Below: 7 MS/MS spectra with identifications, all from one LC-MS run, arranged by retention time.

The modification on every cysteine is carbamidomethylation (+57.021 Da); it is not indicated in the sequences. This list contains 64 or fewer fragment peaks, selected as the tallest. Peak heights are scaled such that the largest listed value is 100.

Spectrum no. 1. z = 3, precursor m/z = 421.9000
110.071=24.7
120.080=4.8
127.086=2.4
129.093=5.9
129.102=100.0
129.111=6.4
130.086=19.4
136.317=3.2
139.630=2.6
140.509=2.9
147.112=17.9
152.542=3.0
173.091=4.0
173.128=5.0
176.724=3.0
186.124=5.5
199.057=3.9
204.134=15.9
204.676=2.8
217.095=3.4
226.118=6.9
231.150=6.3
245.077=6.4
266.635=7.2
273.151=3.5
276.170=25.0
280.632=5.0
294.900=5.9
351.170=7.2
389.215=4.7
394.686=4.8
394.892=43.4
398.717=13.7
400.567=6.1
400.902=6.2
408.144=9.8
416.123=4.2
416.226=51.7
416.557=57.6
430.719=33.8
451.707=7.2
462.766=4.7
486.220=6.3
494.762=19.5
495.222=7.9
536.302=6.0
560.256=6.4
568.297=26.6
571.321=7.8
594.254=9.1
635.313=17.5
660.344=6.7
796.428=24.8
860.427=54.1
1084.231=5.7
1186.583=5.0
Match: KFKPQGNIM[Oxidation]GK, 0.99
Fragment annotation: imm. F 120.080, y1-H2O 129.102, y1-NH3 130.086, y1 147.112, y2-H2O 186.124, y2 204.134, b2 276.170, y3 351.170, y8-CH4SO^2 398.717, parent-CH4SO^3 400.567, parent-CH4SO^3 isotope 400.902, parent-NH3^3 416.226, parent-NH3^3 isotope 416.557, y8^2 430.719, y9-CH4SO^2 462.766, y9^2 494.762, y10-CH4SO^2 536.302, y10^2 568.297, y6-CH4SO 571.321, y6 635.313, y8-CH4SO 796.428, y8 860.427

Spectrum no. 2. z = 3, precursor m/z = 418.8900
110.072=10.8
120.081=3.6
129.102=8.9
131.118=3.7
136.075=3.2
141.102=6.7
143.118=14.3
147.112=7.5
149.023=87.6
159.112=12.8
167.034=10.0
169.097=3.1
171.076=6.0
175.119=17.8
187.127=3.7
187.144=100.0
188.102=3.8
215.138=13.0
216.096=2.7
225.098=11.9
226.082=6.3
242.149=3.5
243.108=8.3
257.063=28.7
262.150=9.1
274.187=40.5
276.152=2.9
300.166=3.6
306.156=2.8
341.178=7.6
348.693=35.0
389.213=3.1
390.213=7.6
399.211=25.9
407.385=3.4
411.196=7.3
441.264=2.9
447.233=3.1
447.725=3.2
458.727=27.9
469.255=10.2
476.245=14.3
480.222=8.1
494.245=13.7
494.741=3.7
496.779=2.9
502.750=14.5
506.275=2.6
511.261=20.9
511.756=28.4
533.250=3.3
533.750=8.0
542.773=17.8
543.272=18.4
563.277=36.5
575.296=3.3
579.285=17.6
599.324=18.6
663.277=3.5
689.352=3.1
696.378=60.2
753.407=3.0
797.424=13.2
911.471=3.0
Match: TLQNTPSLHSR selected as M+1, 0.90
Fragment annotation: imm. H 110.072, y1 175.119, a2 187.144, internal NT-CO 188.102, b2 215.138, internal NT 216.096, internal HS 225.098, internal LQ 242.149, internal QN 243.108, y2 262.150, y5^2 300.166, y6^2 348.693, y7-H2O^2 390.213, y3 399.211, y8-H2O^2 447.233, y8-NH3^2 447.725, y9-H2O^2 511.261, y9-NH3^2 511.756, y5 599.324, y6 696.378, y7 797.424, y8 911.471

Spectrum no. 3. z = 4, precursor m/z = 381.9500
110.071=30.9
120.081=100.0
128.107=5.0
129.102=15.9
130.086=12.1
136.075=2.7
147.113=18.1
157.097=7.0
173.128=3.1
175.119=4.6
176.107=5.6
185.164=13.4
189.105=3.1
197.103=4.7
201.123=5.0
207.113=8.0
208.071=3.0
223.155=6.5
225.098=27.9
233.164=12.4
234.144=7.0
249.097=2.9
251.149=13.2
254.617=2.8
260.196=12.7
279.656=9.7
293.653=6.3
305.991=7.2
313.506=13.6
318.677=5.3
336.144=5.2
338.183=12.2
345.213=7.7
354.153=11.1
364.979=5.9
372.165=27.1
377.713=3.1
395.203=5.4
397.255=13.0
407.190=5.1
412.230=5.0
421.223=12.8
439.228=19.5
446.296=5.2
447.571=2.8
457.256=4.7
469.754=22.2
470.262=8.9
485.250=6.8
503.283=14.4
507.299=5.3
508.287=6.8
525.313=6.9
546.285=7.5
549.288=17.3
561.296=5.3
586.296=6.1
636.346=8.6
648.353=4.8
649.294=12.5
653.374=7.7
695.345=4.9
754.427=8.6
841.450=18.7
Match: FSHITPSTQQHLK selected as M+1, 0.90
Fragment annotation: imm. H 110.071, imm. F 120.081, y1-H2O 129.102, y1-NH3 130.086, y1 147.113, internal SH-CO 197.103, a2 207.113, internal HI-CO 223.155, internal SH 225.098, internal HI 251.149, y2 260.196, b5^2 293.653, y8^3 313.506, y5-NH3^2 318.677, internal SHI 338.183, b3-H2O 354.153, b3 372.165, y6^2 377.713, y3 397.255, y7-H2O^2 412.230, y7^2 421.223, internal SHIT 439.228, a4 457.256, y8^2 469.754, b4 485.250, y4-H2O 507.299, y4-NH3 508.287, y4 525.313, b5 586.296, y5-NH3 636.346, y5 653.374, y6 754.427, y7 841.450

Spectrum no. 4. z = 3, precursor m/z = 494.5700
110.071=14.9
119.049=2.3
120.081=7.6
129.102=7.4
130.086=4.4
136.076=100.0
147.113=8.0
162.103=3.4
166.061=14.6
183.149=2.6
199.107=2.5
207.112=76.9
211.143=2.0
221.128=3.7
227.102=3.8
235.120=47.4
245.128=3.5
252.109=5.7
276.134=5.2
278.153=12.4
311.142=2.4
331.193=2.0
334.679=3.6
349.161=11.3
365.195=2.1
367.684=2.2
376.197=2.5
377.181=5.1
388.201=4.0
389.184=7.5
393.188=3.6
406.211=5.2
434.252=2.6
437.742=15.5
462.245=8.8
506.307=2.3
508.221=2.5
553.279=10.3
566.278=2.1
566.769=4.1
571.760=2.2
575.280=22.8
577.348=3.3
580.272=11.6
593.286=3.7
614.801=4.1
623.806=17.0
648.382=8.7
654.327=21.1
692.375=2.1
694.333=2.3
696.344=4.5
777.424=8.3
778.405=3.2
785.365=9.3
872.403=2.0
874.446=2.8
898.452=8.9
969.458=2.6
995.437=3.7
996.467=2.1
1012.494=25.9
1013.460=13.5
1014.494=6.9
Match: AYPHNLMTFQMK selected as M+1, 0.90
Fragment annotation: imm. H 110.071, imm. F 120.081, y1-H2O 129.102, y1-NH3 130.086, imm. Y 136.076, y1 147.113, a2 207.112, internal PH 235.120, internal HN 252.109, internal FQ 276.134, y2 278.153, internal PHN 349.161, internal HNL 365.195, internal TFQ 377.181, y3-H2O 388.201, y3-NH3 389.184, y6^2 393.188, y3 406.211, internal PHNL 462.245, internal MTFQ 508.221, y4 553.279, y9-H2O^2 566.278, y9-NH3^2 566.769, y9^2 575.280, internal PHNLM 593.286, y10-H2O^2 614.801, y10^2 623.806, y5 654.327, internal PHNLMT 694.333, b6 696.344, y6 785.365, y7 898.452, y8 1012.494

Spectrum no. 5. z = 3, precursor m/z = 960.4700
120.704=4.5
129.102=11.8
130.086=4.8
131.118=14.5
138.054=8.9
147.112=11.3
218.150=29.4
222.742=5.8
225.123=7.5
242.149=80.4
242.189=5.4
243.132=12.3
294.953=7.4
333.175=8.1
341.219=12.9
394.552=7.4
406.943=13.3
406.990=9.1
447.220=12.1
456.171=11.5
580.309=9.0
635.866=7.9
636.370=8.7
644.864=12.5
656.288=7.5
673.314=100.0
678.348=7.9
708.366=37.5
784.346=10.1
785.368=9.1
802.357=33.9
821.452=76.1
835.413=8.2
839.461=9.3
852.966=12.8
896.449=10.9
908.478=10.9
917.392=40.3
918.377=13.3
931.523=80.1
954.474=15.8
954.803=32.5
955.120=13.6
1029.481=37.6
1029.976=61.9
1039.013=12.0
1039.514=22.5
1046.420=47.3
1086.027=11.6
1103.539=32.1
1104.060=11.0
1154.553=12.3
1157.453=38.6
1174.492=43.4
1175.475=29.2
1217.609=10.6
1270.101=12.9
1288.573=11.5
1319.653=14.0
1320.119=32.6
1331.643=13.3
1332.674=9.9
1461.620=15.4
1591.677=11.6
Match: LQVTEHLPEKIESSLQEDEPENDAK selected as M+1, 0.90
Fragment annotation: y1-H2O 129.102, y1-NH3 130.086, y1 147.112, y2 218.150, b2-NH3 225.123, b2 242.149, internal IE 243.132, y3 333.175, b3 341.219, y4 447.220, internal PEND 456.171, b11-H2O^2 635.866, b11-H2O^2 isotope 636.370, b11^2 644.864, y6-NH3 656.288, y6 673.314, b6 708.366, y7-H2O 784.346, y7 802.357, b7 821.452, b15^2 852.966, b16-NH3^2 908.478, y8 917.392, parent-NH3^3 954.474, parent-NH3^3 isotope 954.803, y18^2 1029.481, y18^2 isotope 1029.976, b18^2 1039.013, b18^2 isotope 1039.514, y9 1046.420, y19^2 1086.027, b19^2 1103.539, y20^2 1154.553, y10-NH3 1157.453, y10 1174.492, y13 1461.620

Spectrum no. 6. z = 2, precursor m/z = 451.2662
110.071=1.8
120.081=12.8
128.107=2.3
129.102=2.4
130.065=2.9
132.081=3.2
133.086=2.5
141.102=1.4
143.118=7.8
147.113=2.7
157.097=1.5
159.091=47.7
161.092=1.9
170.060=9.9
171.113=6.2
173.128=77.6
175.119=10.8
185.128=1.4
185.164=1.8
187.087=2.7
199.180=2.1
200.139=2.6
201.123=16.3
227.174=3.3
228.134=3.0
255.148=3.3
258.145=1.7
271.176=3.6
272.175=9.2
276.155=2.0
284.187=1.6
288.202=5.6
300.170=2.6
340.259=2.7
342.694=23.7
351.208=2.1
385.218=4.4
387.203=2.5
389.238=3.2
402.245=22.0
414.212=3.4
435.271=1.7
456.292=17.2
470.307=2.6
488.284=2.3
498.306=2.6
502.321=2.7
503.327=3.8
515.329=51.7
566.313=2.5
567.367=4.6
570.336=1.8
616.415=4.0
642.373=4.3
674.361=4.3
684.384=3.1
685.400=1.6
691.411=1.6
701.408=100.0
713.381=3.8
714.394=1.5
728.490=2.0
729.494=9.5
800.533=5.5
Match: SLWLNIR, 0.95
Fragment annotation: imm. W 159.091, a2 173.128, y1 175.119, internal LN-CO 200.139, b2 201.123, internal LN 228.134, y2-NH3 271.176, internal LW-CO 272.175, y2 288.202, internal LW 300.170, y5-NH3^2 342.694, y5^2 351.208, y3-NH3 385.218, b3 387.203, y3 402.245, internal WLN 414.212, y4-NH3 498.306, y4 515.329, y5-NH3 684.384, y5 701.408

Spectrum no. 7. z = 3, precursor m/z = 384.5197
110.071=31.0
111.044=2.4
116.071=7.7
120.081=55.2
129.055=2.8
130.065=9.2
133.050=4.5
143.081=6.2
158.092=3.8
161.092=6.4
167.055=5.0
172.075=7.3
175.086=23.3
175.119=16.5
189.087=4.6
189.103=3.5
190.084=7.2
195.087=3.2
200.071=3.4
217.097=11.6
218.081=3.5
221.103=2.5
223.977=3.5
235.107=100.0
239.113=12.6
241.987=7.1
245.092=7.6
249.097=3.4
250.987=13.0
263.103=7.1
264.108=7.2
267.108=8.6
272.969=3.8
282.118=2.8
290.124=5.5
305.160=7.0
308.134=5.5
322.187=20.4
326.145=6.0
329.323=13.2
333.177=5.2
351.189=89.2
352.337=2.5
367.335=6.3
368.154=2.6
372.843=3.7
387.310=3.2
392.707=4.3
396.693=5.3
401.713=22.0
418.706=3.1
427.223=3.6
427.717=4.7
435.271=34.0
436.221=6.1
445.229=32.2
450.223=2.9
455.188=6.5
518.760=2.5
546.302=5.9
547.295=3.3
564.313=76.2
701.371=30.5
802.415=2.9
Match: DFSTHEIFR, 0.99
Fragment annotation: imm. H 110.071, imm. F 120.081, y1-NH3 158.092, internal ST-CO 161.092, y1 175.119, internal ST 189.087, internal TH-H2O 221.103, a2 235.107, internal TH 239.113, b2-H2O 245.092, internal HE-H2O 249.097, b2 263.103, internal HE 267.108, y2-NH3 305.160, internal STH-H2O 308.134, y2 322.187, internal STH 326.145, y5^2 351.189, internal THE 368.154, y6-H2O^2 392.707, y6^2 401.713, y3 435.271, y7-H2O^2 436.221, y7^2 445.229, internal STHE 455.188, y8^2 518.760, y4-H2O 546.302, y4 564.313, y5 701.371, y6 802.415

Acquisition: The sample originates from Homo sapiens. Protein digestion was performed with trypsin. The peptide ions were fragmented by HCD.